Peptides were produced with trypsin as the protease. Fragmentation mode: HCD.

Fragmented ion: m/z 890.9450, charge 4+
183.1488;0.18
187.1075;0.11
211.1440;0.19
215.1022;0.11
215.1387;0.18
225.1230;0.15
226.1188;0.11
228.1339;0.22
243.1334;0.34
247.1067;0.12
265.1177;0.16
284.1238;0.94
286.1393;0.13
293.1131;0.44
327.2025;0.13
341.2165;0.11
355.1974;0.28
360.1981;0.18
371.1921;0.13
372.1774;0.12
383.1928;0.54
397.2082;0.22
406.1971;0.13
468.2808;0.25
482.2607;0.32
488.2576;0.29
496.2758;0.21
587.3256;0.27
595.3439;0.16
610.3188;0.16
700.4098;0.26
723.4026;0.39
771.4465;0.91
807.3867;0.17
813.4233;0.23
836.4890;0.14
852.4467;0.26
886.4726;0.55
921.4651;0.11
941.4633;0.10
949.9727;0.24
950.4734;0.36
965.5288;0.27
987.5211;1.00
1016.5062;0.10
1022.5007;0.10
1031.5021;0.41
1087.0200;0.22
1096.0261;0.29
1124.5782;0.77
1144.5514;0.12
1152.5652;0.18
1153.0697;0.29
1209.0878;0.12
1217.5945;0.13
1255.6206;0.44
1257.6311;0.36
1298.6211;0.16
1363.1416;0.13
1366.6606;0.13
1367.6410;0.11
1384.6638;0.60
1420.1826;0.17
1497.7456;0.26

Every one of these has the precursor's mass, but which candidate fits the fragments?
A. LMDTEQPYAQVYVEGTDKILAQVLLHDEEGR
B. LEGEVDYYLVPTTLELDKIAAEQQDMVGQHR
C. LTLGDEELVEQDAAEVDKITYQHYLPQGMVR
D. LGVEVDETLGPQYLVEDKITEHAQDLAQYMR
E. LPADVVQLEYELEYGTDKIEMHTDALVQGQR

Best fit: E

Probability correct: 99%
Peak annotations:
  987.52 y9
  284.12 int PAD
  771.45 y7
  1124.58 y10
  1384.66 y12
  886.47 y8
  383.19 int PADV
  1255.62 y11
  293.11 int EY
  1031.50 y18^2+
  723.40 b7
  950.47 y17^2+ 13C
  1257.63 b11
  243.13 int LE
  482.26 int PADVV
  488.26 y4
  1096.03 y19^2+
  1153.07 y20^2+ 13C
  965.53 b9
  587.33 y5
  700.41 y6
  1497.75 y13
  468.28 a5
  949.97 y17^2+
  813.42 y14^2+
  1087.02 y19-18^2+
  228.13 int VQ
  397.21 b4
  496.28 b5
  211.14 b2
  183.15 a2
  1152.57 y20^2+
  360.20 y3
  215.14 int LE-28
  595.34 b6
  1298.62 y22^2+
  265.12 int EY-28
  610.32 int PADVVQ
  225.12 int LE-18
  836.49 b8
  371.19 int QLE
  286.14 int ADV
  1363.14 y23^2+
  327.20 int VVQ
  406.20 int LEY
  1366.66 y12-18
  372.18 int ELE
  215.10 int DV
  921.47 y16^2+
  187.11 int DV-28
  1367.64 y12-17
  341.22 int VQL
  941.46 y17-17^2+
  1022.50 y26^3+